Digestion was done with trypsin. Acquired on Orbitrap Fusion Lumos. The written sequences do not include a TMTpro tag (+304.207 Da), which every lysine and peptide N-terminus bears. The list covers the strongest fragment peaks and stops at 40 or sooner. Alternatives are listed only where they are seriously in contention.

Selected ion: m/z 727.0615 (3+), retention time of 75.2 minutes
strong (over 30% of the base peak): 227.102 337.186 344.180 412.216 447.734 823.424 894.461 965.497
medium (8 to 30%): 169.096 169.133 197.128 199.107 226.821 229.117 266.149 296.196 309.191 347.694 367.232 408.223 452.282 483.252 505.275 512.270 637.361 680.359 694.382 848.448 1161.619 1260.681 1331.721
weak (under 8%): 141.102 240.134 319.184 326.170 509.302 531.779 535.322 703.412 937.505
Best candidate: FGQGEAAPVVAPAPAPAPEV, 99%
Mods: only the fixed ones; Molecular formula: C94[13C]7H156N22[15N]2O29; Theoretical neutral mass: 2178.1646 Da; Precursor mass error: -0.9 ppm; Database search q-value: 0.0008; Order taken from the database: P8-V9, P12-A13, P14-A15, P16-A17, P18-V20
Peaks accounted for: 344.18 y3 +PEV, 512.27 y5 +PA, 680.36 y7 +PA, 848.45 y9 +PA, 452.28 b1 +F, 509.30 b2 +G, 637.36 b3 +Q, 694.38 b4 +G, 823.42 b5 +E, 894.46 b6 +A, 965.50 b7 +A, 1161.62 b9 +PV, 1260.68 b10 +V, 1331.72 b11 +A, 229.12 y2-H2O, 326.17 y3-H2O, 937.51 a7, 141.10 int. AP-CO, 169.10 int. AP, 169.13 int. PV-CO, 197.13 int. PV, 199.11 int. PE-CO, 227.10 int. PE, 240.13 int. AAP, 266.15 int. PAP, 296.20 int. PVV, 337.19 int. APAP, 367.23 int. APVV, 505.28 int. PAPAPA, 535.32 int. PVVAPA